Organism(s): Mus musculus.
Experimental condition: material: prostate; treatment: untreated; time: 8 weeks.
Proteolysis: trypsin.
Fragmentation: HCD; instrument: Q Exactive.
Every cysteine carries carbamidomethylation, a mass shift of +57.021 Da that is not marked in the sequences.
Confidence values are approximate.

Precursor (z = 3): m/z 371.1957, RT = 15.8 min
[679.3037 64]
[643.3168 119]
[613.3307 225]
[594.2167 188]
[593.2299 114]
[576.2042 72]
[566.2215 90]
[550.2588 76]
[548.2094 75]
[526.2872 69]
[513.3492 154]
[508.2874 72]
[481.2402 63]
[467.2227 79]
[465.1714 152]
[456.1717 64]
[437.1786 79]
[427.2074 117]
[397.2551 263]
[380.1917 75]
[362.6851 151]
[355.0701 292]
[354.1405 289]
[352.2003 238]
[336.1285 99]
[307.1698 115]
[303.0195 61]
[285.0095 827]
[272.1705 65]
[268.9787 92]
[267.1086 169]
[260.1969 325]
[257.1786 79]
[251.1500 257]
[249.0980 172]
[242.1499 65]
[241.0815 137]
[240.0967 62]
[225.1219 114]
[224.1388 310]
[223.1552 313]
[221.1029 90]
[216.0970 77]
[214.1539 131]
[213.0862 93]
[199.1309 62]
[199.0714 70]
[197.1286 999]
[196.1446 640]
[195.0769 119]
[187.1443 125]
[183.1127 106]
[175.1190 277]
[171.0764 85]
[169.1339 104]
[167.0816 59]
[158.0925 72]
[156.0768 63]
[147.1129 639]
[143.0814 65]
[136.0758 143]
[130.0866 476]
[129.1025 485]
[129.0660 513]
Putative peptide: QIQESEHIK [very strong, 99%]
Cleavages seen: 5 of 8
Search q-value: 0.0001
From protein: Myosin light chain kinase, smooth muscle (Mylk, Q6PDN3)
Location: 1299-1307
Protein's organism: Mus musculus
Precursor neutral mass: 1110.565 Da
Stretches of unproven order: Q1-I2, Q3-E4, S5-E6
Labelled peaks:
147.1129	y1
129.1025	y1-H2O
130.0866	y1-NH3
260.1969	y2
224.1388	b2-H2O
354.1405	SEH internal
397.2551	y3
352.2003	b3-H2O
613.3307	y5
362.6851	y6-H2O++
214.1539	a2
427.2074	y7-NH3++
307.1698	y5++
225.1219	b2-NH3
336.1285	SEH-H2O internal
467.2227	SEHI internal
380.1917	EHI internal
508.2874	y4-H2O
242.1499	b2
481.2402	b4-H2O
199.1309	y3++